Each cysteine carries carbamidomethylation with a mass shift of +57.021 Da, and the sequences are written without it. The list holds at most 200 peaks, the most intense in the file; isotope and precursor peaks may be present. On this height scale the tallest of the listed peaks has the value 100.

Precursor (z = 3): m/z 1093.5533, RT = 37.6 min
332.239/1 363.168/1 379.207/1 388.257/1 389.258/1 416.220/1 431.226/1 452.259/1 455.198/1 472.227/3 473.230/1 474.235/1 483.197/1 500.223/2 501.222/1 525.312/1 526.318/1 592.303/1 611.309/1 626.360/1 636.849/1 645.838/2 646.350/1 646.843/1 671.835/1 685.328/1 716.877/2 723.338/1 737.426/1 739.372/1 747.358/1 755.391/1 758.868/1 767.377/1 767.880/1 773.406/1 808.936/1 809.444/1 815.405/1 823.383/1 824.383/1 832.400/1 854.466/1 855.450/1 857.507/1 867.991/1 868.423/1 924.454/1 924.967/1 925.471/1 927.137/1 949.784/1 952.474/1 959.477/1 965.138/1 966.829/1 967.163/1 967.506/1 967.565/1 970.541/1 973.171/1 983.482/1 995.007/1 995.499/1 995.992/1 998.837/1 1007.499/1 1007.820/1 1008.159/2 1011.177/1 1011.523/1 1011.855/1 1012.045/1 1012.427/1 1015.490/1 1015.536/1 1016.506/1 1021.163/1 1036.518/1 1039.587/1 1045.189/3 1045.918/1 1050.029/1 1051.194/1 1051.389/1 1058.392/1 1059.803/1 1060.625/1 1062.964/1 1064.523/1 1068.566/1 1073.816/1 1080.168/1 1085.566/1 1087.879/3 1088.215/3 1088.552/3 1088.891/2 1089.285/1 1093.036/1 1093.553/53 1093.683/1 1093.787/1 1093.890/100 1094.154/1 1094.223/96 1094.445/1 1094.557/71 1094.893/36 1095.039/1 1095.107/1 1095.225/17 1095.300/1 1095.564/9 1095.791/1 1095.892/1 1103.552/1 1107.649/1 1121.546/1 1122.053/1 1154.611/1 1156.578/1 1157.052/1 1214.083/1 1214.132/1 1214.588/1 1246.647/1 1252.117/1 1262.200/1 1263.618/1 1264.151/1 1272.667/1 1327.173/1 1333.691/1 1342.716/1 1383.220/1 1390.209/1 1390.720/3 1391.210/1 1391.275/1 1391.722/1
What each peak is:
b(3): 363.168
int. HGAL: 379.207
y(4): 388.257
a(4): 472.227
a(4) iso1: 473.230
a(4) iso2: 474.235
b(4)-17: 483.197
b(4): 500.223
b(4) iso1: 501.222
y(5): 525.312
y(6): 626.360
y(12)-18^2: 636.849
y(12)^2: 645.838
b(12)-17^2: 685.328
y(14)^2: 716.877
y(7): 755.391
b(13)-17^2: 758.868
b(13)^2: 767.377
b(13)^2 iso1: 767.880
y(15)^2: 773.406
y(16)^2: 808.936
b(14)-17^2: 823.383
y(8): 854.466
b(17)^2: 959.477
y(9): 967.565
b(18)^2: 995.007
b(9): 1015.490
p-17^3: 1087.879
p-17^3 iso1: 1088.215
p-17^3 iso2: 1088.552
p-17^3 iso3: 1088.891
p^3: 1093.553
p^3 iso1: 1093.890
p^3 iso2: 1094.223
p^3 iso3: 1094.557
b(21)^2: 1156.578
y(12)-18: 1272.667
b(24)^2: 1327.173
y(26)^2: 1390.209
y(26)^2 iso1: 1390.720
y(26)^2 iso2: 1391.210
y(26)^2 iso3: 1391.722
Assignment: FTNHPFVTAENKFEALAAHDAIVETHGALK
Probability: 90%
PTMs: none
Calculated monoisotopic mass: 3277.6520 Da
Error: -4.2 ppm
Explained intensity: 76%
Cleavages seen: 15 of 29
Observed mass: 3277.638 Da

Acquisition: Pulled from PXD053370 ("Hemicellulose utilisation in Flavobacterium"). Sample: Flavobacterium sp. F52. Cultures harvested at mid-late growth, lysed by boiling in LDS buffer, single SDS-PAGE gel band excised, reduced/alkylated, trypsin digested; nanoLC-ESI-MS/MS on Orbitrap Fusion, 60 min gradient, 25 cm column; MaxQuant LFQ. Conditions of this sample: strain: DSM2064 (UW101); material: whole cells; medium: minimal A medium with xyloglucan. Proteolysis was carried out with trypsin. Instrument: Orbitrap Fusion.